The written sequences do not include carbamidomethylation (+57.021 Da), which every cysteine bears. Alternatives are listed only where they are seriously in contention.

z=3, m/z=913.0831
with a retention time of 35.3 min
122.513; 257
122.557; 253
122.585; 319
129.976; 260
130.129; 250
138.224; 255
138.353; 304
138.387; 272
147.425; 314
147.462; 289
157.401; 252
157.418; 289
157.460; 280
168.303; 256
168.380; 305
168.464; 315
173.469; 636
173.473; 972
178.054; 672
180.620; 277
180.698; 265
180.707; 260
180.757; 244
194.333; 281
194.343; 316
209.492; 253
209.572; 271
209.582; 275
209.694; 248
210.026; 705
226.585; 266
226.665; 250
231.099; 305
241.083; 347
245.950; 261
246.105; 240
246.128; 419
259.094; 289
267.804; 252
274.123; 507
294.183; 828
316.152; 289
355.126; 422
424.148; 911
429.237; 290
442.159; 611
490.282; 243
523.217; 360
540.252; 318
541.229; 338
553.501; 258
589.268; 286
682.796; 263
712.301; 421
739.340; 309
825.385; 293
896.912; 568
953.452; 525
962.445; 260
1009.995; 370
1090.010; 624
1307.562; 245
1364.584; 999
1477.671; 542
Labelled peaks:
ion	m/z
y2	294.183
y4	540.252
y6	712.301
y7	825.385
y8	962.445
y11	1307.562
y12	1364.584
y12^2+	682.796
y13	1477.671
y13^2+	739.340
y16^2+	896.912
y17^2+	953.452
y18^2+	1009.995
y19^2+	1090.010
b2	259.094
b2-H2O	241.083
b3-H2O	355.126
b4-H2O	442.159
b5-H2O	541.229
a2	231.099
int LSD	316.152
int ILSD	429.237
Putative IDs:
1. EENSVCILSDILGTEDHLGDMDFK (99%)
Monoisotopic mass: 2736.2259 Da
Bond coverage: 13 of 23
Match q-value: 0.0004
Source protein: Polyribonucleotide nucleotidyltransferase (pnp, A0A2C9CGM3)
Measured neutral mass: 2736.227 Da
Stretches of unproven order: N3-V5, S9-I11, T14-D16, G19-D20, M21-D22, F23-K24

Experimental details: The origin of the sample is Candidatus Kuenenia stuttgartensis. Digestion protease: trypsin. The spectra come from Orbitrap Fusion, and fragmentation was by HCD.